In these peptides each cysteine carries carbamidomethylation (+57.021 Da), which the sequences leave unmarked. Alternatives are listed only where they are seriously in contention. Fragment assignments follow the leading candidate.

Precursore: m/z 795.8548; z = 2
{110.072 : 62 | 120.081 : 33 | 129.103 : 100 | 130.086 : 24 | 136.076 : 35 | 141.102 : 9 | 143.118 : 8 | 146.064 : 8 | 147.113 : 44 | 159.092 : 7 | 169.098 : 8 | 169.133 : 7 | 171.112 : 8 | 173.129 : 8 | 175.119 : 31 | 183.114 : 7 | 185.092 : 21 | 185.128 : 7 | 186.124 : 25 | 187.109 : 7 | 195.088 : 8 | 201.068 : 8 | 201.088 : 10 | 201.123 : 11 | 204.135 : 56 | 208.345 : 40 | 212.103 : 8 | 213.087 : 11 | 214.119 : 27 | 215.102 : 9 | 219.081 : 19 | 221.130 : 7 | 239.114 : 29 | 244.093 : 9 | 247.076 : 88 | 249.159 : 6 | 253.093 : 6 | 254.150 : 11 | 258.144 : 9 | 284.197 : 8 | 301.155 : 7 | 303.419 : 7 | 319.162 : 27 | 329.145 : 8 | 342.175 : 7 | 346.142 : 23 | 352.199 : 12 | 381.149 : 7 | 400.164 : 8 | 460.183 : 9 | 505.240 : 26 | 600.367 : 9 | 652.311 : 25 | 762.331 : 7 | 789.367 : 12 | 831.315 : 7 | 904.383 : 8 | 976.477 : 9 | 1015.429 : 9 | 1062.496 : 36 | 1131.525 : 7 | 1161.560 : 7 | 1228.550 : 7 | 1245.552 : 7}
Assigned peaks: 147.113: y(1), 204.135: y(2), 319.162: y(3), 505.240: y(4), 652.311: y(5), 789.367: y(6), 904.383: y(7), 1131.525: y(9), 1245.552: y(10), 247.076: b(2), 346.142: b(3), 460.183: b(4), 129.103: y(1)-H2O, 130.086: y(1)-NH3, 186.124: y(2)-H2O, 187.109: y(2)-NH3, 301.155: y(3)-H2O, 1015.429: y(8)-NH3, 1228.550: y(10)-NH3, 219.081: a(2), 214.119: int VN, 215.102: int DV, 244.093: int QD, 253.093: int DH, 329.145: int DVN, 342.175: int NVQ, 381.149: int QDH, 400.164: int DHF, 110.072: immonium H, 120.081: immonium F, 159.092: immonium W
Hits:
#1 MDVNVQDHFWDGK - 0.99
Modifications: none
Calculated mass: 1589.6933 Da
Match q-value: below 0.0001
Organism: Felis catus
Observed mass: 1589.695 Da

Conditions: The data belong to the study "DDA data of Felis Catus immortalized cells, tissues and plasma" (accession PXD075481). Derived from Felis catus. Experimental condition: material: brain tissue; health: healthy. For digestion, trypsin was used. Fragmentation: HCD; instrument: Q Exactive HF.